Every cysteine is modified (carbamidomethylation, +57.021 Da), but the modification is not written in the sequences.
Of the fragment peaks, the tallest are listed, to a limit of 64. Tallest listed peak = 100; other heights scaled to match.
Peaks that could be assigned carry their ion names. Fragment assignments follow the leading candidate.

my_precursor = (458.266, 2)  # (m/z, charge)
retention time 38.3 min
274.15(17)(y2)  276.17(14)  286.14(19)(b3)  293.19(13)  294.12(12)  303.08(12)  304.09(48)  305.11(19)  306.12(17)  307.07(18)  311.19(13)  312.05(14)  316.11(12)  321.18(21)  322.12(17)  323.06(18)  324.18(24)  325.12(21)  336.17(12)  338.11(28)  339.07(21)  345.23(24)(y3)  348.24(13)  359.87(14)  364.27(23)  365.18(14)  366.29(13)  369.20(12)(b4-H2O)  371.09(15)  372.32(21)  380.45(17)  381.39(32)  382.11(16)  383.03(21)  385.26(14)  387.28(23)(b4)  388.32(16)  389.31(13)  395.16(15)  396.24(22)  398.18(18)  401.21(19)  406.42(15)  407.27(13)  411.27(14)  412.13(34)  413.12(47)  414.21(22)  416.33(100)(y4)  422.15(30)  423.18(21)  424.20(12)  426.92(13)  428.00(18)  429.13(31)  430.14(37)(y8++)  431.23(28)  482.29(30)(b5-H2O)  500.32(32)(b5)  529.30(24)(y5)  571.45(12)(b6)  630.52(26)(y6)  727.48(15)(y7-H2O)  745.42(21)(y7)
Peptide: GLDTIAAVR - confident
PTMs: none | Formula: C39H70N12O13 | Calculated monoisotopic mass: 914.5185 Da | Explained intensity: 29% | Cleavages seen: 7 of 8 | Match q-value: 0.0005 | From protein: Probable enoyl-CoA hydratase, mitochondrial (TCDM_00259, V5DTT7)

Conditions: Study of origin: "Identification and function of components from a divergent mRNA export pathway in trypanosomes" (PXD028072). Sample origin: Trypanosoma cruzi Dm28c. The sample: strain: Dm28c; genotype: wild type. Cleavage enzyme: trypsin. Note that the instrument was LTQ Orbitrap XL ETD. Fragments were measured at unit resolution, so match them within 0.5 m/z.